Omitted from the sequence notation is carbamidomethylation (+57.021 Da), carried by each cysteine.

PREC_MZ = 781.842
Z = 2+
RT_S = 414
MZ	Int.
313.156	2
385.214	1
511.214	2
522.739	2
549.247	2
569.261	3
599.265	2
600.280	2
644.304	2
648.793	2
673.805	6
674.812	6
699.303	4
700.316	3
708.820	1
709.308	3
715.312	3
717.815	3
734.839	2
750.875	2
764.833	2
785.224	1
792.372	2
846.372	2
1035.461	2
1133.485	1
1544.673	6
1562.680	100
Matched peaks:
y5+	549.247
y7+	792.372
y10+	1035.461
y13++	673.805
b6+	599.265
b13-H2O++	648.793
b14-H2O++	699.303
prec+	1562.680
Interpretation: ESPVDAGDDKDKGTE - fairly confident, 90%
Modifications: none; Theoretical neutral mass: 1561.6744 Da; Explained intensity: 70%; Cleavages seen: 5 of 14; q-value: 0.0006; Source protein: Putative signal transduction protein with EFhand domain (Amuc_0274, B2UMR0); Location: 269-283; Species: Akkermansia muciniphila; Residues whose order the peaks leave open: E1-S2, P3-D5, G7-D8, D9-K10, D11-E15

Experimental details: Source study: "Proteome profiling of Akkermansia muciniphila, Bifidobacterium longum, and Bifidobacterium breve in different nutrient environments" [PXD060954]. Organism of origin: Akkermansia muciniphila ATCC BAA-835. Experimental condition: strain: ATCC BAA-835; treatment: monoculture; medium: BHI base medium; material: cell pellet; time: 24 h. The sample was digested using trypsin. Measured on timsTOF Pro.